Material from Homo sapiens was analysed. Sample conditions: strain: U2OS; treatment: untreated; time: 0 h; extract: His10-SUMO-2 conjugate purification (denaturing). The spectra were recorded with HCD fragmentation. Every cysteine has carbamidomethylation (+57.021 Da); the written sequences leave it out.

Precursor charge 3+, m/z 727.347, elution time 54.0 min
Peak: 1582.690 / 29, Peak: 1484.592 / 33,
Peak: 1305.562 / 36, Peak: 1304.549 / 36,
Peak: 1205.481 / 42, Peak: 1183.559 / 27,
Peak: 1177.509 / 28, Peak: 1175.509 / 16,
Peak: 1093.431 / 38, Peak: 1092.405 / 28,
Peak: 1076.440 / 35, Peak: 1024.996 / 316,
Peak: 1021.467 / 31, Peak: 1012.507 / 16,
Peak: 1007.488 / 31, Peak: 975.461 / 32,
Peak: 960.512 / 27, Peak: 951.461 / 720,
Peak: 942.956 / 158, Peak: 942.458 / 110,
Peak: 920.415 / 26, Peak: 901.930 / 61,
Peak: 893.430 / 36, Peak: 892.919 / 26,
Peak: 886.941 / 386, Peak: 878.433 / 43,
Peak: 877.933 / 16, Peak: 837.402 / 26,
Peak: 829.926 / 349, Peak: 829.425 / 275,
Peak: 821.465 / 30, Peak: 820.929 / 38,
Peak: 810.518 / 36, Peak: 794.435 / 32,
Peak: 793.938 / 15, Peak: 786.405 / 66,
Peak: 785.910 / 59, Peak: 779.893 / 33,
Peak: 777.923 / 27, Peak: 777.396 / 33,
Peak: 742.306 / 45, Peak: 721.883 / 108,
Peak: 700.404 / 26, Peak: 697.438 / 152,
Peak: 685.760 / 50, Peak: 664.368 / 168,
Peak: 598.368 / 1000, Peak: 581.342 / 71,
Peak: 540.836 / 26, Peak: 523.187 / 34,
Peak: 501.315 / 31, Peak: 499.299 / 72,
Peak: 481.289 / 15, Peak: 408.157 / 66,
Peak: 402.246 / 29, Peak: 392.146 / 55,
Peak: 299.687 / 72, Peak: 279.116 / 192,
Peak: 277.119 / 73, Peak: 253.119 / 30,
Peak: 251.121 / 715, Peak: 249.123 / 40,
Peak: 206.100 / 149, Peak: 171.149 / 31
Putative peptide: MFEDSQDSCRNLVPVQRV
Match confidence: 99%
Chemical formula: C90H146N28O31S2; Intensity explained: 83%; Bond coverage: 13 of 17; Order not fixed by the main ion series: S8-C9, R10-N11, Q16-V18
What each peak is:
402.246: y3
501.315: y4
598.368: y5
299.687: y5 2+
697.438: y6
810.518: y7
540.836: y9 2+
664.368: y11 2+
721.883: y12 2+
785.910: y13 2+
829.425: y14 2+
886.941: y15 2+
951.461: y16 2+
1024.996: y17 2+
279.116: b2
408.157: b3
523.187: b4
685.760: b11 2+
742.306: b12 2+
581.342: y5-NH3
777.396: y13-NH3 2+
877.933: y15-H2O 2+
878.433: y15-NH3 2+
942.458: y16-H2O 2+
942.956: y16-NH3 2+
251.121: a2
249.123: int(FE-CO)
277.119: int(FE)
392.146: int(FED)
481.289: int(PVQR)
786.405: y13 2+ iso1
829.926: y14 2+ iso1